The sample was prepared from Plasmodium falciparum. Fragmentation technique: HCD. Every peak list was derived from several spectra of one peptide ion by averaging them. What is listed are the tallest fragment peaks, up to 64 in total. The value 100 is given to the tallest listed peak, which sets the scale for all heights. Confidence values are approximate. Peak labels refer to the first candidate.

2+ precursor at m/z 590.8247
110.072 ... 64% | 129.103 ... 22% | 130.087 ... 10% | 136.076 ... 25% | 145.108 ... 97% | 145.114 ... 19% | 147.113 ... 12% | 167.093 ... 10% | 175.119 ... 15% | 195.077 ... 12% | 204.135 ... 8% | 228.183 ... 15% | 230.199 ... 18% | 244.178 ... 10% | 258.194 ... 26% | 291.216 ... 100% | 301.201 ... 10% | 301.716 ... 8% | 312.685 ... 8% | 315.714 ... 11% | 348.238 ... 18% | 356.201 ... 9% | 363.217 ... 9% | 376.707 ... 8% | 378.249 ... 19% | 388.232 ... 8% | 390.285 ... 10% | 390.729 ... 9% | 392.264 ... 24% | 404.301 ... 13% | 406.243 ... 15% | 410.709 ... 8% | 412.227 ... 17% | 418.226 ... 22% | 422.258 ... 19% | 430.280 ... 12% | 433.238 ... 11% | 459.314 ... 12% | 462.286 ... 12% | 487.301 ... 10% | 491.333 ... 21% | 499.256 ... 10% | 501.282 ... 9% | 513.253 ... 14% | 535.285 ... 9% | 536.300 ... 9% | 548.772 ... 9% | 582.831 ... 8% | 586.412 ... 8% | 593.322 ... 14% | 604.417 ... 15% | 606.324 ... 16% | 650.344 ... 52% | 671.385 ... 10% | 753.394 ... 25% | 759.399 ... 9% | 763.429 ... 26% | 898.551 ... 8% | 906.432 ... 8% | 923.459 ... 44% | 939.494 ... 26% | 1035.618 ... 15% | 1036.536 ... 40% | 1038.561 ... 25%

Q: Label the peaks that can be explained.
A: 145.108 [tag ion]; 230.199 [a1]; 258.194 [b1]; 291.216 [y1]; 418.226 [b2]; 422.258 [y2]; 536.300 [y3]; 593.322 [y4]; 650.344 [y5]; 759.399 [b6]; 763.429 [y6]; 906.432 [y7-NH3]; 923.459 [y7]

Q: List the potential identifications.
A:
1. [+144.1021]-IC[+57.0215]LGGNMK[+144.1021] | 99%

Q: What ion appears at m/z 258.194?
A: It is b1 at m/z 258.194: the first residue (I), charge 1+.

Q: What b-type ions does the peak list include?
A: b1, b2 and b6.